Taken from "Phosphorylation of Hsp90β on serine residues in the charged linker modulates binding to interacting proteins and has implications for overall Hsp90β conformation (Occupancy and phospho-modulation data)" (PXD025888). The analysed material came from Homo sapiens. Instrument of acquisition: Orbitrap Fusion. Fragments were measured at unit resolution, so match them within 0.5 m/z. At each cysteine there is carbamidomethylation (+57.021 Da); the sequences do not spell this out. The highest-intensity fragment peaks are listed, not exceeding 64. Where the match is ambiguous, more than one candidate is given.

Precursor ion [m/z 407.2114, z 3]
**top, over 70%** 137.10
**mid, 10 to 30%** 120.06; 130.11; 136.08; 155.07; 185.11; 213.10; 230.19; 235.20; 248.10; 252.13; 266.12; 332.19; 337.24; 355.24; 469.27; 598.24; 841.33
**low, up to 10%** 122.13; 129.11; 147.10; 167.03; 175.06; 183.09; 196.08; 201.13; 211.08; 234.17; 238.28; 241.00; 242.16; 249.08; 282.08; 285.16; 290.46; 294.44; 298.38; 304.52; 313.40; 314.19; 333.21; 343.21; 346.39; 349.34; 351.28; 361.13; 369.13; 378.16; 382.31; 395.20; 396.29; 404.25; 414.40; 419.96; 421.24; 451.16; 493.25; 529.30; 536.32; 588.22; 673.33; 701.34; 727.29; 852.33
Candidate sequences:
#1 EK[+8.0142]LNEEHFR[+10.0083] [high, 99%]
Modifications: a heavy SILAC label on K2 and a heavy SILAC label on R9
Calculated monoisotopic mass: 1218.6112 Da
Share of listed intensity explained: 32%
Organism: Homo sapiens
Measured neutral mass: 1218.612 Da
Residues the ladder does not order: E1-K2
Fragment assignments:
  185.11 y1
  332.19 y2
  469.27 y3
  235.20 y3++
  598.24 y4
  727.29 y5
  841.33 y6
  421.24 y6++
  266.12 b2
  493.25 b4
  314.19 y2-H2O
  451.16 y3-H2O
  355.24 y5-H2O++
  248.10 b2-H2O
  351.28 a3
  120.06 imm(F)